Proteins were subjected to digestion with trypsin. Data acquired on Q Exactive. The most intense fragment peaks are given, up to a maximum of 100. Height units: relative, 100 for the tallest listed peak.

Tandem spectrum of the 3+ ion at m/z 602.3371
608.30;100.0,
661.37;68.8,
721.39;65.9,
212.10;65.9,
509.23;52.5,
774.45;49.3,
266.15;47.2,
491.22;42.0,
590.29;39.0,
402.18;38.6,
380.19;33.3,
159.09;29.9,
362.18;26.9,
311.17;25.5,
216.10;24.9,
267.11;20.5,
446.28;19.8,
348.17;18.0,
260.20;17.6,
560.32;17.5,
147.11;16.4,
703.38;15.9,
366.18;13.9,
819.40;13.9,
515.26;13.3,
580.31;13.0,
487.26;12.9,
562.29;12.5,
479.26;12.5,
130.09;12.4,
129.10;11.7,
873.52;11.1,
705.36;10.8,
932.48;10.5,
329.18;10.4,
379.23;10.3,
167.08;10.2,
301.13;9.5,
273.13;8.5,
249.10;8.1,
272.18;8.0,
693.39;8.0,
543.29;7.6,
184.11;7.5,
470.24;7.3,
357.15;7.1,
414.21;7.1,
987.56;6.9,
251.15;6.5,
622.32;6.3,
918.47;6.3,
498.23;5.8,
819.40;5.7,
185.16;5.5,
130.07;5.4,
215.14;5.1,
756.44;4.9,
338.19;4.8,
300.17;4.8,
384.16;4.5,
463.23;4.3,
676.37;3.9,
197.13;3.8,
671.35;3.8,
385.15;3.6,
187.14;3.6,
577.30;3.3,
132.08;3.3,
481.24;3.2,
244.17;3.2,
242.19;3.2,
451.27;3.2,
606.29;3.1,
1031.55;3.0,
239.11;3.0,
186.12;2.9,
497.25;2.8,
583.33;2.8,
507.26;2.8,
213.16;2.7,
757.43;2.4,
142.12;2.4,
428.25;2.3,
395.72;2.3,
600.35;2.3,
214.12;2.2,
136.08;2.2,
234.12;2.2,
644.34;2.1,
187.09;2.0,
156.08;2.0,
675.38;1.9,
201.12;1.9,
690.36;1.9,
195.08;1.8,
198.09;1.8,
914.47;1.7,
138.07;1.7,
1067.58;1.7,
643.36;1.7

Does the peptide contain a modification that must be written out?
No, none.

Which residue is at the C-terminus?
Lysine, i.e. K.

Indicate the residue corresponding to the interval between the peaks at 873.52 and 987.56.
Measured gap 114.04 versus residue mass 114.04: a match to asparagine (N).

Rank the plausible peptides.
ELHEVIPNVLTNWLK (very strong)

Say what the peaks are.
y1 = 147.11, y2 = 260.20, y3 = 446.28, y4 = 560.32, y5 = 661.37, y6 = 774.45, y7 = 873.52, y8 = 987.56, b3 = 380.19, b4 = 509.23, b5 = 608.30, b6 = 721.39, b8 = 932.48, b9 = 1031.55, y1-H2O = 129.10, y1-NH3 = 130.09, y2-H2O = 242.19, y4-NH3 = 543.29, y5-H2O = 643.36, y5-NH3 = 644.34, y6-H2O = 756.44, y9-NH3 = 1067.58, b3-H2O = 362.18, b4-H2O = 491.22, b5-H2O = 590.29, b6-H2O = 703.38, b8-H2O = 914.47, a2 = 215.14, a4 = 481.24, a5 = 580.31, a6 = 693.39, int. PN-CO = 184.11, int. VI-CO = 185.16, int. NV-CO = 186.12, int. TN-H2O = 198.09, int. PN = 212.10, int. VI = 213.16, int. NV = 214.12, int. TN = 216.10, int. HE-CO = 239.11, int. HE-H2O = 249.10, int. LH = 251.15, int. HE = 267.11, int. WL-CO = 272.18, int. NW-CO = 273.13, int. WL = 300.17, int. NW = 301.13, int. PNV = 311.17, int. LTN = 329.18, int. HEV-H2O = 348.17, int. HEV = 366.18, int. TNW-H2O = 384.16, int. TNW = 402.18, int. NWL = 414.21, int. NVLT = 428.25, int. LHEV = 479.26, int. LTNW = 515.26, imm W = 159.09